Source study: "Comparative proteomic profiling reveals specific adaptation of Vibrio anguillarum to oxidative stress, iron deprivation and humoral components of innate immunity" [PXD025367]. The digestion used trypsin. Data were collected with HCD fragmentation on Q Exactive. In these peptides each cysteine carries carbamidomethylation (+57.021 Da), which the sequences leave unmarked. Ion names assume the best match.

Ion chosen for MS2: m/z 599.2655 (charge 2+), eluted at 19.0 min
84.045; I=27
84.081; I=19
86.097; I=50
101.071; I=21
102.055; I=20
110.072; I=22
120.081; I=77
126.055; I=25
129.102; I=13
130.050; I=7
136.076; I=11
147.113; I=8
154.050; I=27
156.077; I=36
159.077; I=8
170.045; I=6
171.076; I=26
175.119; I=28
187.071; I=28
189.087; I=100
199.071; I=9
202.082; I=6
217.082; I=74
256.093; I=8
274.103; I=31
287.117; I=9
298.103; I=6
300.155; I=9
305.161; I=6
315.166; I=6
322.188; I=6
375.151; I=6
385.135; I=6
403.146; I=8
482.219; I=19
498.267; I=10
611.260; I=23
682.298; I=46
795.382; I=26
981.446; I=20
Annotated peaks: y1 175.12 | y2 322.19 | y3 482.22 | y4 611.26 | y5 682.30 | y6 795.38 | y8 981.45 | b2 217.08 | b3 274.10 | b4 403.15 | y2-NH3 305.16 | b2-H2O 199.07 | b3-H2O 256.09 | b4-H2O 385.14 | a2 189.09 | a4 375.15 | int. EG-CO 159.08 | int. EG 187.07 | int. GEL 300.16 | imm. E-H2O 84.05 | imm. L/I 86.10 | imm. E 102.06 | imm. F 120.08
Possible identities:
#1 SEGELAECFR: almost certain
Bonds covered: 8 of 9 | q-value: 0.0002 | Observed mass: 1196.516 Da | Order not fixed by the main ion series: S1-E2